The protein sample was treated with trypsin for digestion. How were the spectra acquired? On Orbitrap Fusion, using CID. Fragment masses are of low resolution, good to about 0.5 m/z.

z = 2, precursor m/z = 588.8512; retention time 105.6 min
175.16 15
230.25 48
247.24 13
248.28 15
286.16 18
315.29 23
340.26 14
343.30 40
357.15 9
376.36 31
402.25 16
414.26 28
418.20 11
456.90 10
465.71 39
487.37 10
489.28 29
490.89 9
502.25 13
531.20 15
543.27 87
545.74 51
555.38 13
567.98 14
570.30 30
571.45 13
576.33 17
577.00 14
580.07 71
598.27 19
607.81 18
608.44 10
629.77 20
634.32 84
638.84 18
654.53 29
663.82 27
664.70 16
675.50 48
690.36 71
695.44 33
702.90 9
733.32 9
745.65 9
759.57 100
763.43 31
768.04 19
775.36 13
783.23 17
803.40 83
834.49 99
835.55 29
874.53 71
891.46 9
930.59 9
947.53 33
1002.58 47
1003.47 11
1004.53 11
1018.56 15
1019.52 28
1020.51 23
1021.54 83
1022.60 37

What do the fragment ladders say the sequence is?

Neutral mass 1175.688 Da (precursor m/z 588.8512, 2+).

y series, reading in from the C-terminus, initial value water plus a proton (19.018):
y1 175.16: +156.14 = R
y? 487.37: +312.21 = maybe R + R
y? 634.32: +146.95 = F
y? 763.43: +129.11 = E
y? 834.49: +71.06 = A
From: last y ion; to: whole peptide (MH+); difference: 342.21 = L/I with the terminal +229.16

b series, N-terminal end first, starting from the mass of a proton (1.007):
b1 343.30: +342.29 = L/I with the terminal +229.16
b2 414.26: +70.96 = A
b3 543.27: +129.01 = E
b4 690.36: +147.09 = F
b5 803.40: +113.04 = L/I
b6 874.53: +71.13 = A
b7 1002.58: +128.05 = Q
Final b -> MH+ less water: 156.10 = R

Answer: the peptide is (tmt)-LAEFLAQR, with calculated mass 1175.687 Da. Note that the steps do not separate L from I.

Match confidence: 99%
Matched peaks:
y1	175.16
y2-NH3	286.16
a1	315.29
b1	343.30
y3-NH3	357.15
b2	414.26
y4	487.37
b3	543.27
p-H2O++	580.07
y5	634.32
b4	690.36
y6	763.43
b5	803.40
y7	834.49
y7 M+1	835.55
b6	874.53
b7	1002.58
b7 M+1	1003.47